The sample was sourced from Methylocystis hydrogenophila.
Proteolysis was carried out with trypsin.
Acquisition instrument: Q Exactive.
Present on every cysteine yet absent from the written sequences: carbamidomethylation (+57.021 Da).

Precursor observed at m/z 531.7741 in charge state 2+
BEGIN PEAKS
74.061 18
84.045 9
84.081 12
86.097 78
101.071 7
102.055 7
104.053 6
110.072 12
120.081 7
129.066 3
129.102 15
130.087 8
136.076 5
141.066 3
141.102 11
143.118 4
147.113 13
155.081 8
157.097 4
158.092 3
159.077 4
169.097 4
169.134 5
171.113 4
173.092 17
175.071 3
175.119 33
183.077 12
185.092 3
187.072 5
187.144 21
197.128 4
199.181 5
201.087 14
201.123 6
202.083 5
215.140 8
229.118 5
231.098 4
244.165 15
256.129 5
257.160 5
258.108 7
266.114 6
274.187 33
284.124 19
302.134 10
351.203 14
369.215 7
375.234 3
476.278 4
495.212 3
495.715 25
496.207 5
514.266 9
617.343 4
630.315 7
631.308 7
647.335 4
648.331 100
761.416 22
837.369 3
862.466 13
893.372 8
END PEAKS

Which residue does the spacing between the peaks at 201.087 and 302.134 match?
Taking the difference yields 101.047, in agreement with threonine (T), residue mass 101.048.

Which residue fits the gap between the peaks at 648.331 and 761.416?
They sit 113.085 apart, and that matches leucine or isoleucine (L/I) (residue mass 113.084).

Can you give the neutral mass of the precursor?
Evaluating 2 × (m/z − 1.00728) gives 1061.534 Da.

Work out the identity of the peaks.
imm T 74.061
imm E-H2O 84.045
imm L/I 86.097
a1 102.055
int(GT-H2O) 141.066
y1-NH3 158.092
int(GT) 159.077
a2 173.092
y1 175.119
b2-H2O 183.077
int(TL-CO) 187.144
int(TL-H2O) 197.128
b2 201.087
int(SL) 201.123
int(TL) 215.140
int(LD) 229.118
b3-H2O 284.124
b3 302.134
y3 375.234
y4 476.278
y6-H2O 630.315
y6-NH3 631.308
y6 648.331
y7 761.416
y8 862.466

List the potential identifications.
EATLDGTSLR
Est. probability: 0.99
Other candidates: -